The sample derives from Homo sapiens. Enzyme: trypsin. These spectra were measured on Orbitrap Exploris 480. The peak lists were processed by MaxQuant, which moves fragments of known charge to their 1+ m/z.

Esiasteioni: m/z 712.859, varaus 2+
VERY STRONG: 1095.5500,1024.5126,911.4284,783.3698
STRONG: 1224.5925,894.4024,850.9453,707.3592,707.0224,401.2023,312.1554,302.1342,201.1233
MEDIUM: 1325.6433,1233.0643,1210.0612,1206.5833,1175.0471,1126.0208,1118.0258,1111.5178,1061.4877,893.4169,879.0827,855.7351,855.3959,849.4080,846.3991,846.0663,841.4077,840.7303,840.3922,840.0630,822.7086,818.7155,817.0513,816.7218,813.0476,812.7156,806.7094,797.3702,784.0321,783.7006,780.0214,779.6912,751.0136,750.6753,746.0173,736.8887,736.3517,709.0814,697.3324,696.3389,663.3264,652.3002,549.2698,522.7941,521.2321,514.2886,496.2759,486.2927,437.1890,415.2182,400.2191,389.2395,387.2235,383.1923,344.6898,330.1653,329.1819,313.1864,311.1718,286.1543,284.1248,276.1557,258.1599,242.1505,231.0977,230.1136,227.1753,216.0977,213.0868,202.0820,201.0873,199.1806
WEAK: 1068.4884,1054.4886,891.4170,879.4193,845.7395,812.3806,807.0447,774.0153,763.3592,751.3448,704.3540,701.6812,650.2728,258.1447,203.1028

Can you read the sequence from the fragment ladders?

In neutral form, the 2+ precursor at m/z 712.859 has a mass of 1423.703 Da.

Start at 19.018 (water plus a proton) and follow the y series from the C-terminus:
y2 276.1557: +257.1379 = a mass that would fit E + K, or R + T
y3 389.2395: +113.0838 = L/I
y4 549.2698: +160.0303 = C(+57.02)
y5 696.3389: +147.0691 = F
y6 783.3698: +87.0309 = S
y7 911.4284: +128.0586 = Q
y8 1024.5126: +113.0842 = L/I
y9 1095.5500: +71.0374 = A
y10 1224.5925: +129.0425 = perhaps E
y11 1325.6433: +101.0508 = T
The gap from the last y ion to the whole peptide (MH+) is 99.07, which corresponds to V

The b series goes from the N-terminus, and its starting value is a proton (1.007):
b2 201.1233: +200.1160 = a mass that would fit L/I + S, or T + V
b3 330.1653: +129.0420 = perhaps E
b4 401.2023: +71.0370 = A
b5 514.2886: +113.0863 = L/I

Sequence with mass gaps: VT[gap 129.0420]ALQSFC(cam)L[gap 257.1379]. Read L as L or I.

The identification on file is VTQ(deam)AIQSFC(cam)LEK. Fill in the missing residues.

- Q(deam): calculated 129.043, observed 129.0420
- EK: calculated 257.138, observed 257.1379
Peptide mass: 1423.702 Da (calculated).

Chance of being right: 99%
Annotation: y2 = 276.1557; y3 = 389.2395; y4 = 549.2698; y5 = 696.3389; y6 = 783.3698; y7 = 911.4284; y8 = 1024.5126; y9 = 1095.5500; y10 = 1224.5925; y11 = 1325.6433; y11²⁺ = 663.3264; b2 = 201.1233; b3 = 330.1653; b4 = 401.2023; b5 = 514.2886; y2-H2O = 258.1447; y7-H2O = 893.4169; y7-NH3 = 894.4024; y10-H2O = 1206.5833; b3-H2O = 312.1554; b4-H2O = 383.1923; b5-H2O = 496.2759; a5 = 486.2927; internal-Q(deam)A = 201.0873; internal-TQ(deam)-CO = 203.1028; internal-TQ(deam)-H2O = 213.0868; internal-QS = 216.0977; internal-TQ(deam) = 231.0977; internal-IQ = 242.1505; internal-TQ(deam)A-H2O = 284.1248; internal-TQ(deam)A = 302.1342; internal-IQS-H2O = 311.1718; internal-AIQ = 313.1864; internal-IQS = 329.1819; internal-AIQS = 400.2191; internal-TQ(deam)AI = 415.2182